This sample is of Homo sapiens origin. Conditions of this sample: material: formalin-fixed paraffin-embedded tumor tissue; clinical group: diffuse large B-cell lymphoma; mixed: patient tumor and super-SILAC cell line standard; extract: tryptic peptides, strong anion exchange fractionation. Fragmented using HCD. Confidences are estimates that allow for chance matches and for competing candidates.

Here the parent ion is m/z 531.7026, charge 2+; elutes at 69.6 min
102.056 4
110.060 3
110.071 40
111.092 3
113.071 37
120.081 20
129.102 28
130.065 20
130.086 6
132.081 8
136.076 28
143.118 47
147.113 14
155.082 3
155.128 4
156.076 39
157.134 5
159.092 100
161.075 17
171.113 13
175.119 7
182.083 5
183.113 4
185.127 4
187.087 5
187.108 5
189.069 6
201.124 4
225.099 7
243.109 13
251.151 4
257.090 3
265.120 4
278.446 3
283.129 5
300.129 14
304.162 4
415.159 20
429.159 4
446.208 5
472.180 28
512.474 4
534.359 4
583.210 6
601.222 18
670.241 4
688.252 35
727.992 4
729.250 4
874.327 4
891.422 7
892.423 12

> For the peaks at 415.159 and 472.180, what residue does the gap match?
Observed 57.021, residue mass 57.021, matched to glycine (G).

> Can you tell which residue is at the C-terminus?
The residue is histidine (H).

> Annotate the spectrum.
* 102.06 = Imm-E
* 110.07 = Imm-H
* 156.08 = y1
* 159.09 = Imm-W
* 161.08 = a2
* 189.07 = b2
* 225.10 = y2-H2O
* 243.11 = y2
* 300.13 = y3
* 415.16 = y4
* 429.16 = y8-NH3^2+
* 472.18 = y5
* 583.21 = y6-H2O
* 601.22 = y6
* 670.24 = y7-H2O
* 688.25 = y7
* 874.33 = y8

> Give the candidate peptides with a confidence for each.
GMWSEGN[Deamidated]GSH
Posterior probability: 0.99

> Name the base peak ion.
The ion Imm-W accounts for m/z 159.092: the immonium ion of tryptophan.

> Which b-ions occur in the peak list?
b2.

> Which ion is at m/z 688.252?
m/z 688.252 = y7; the last 7 residues (SEGNGSH), charge 1+.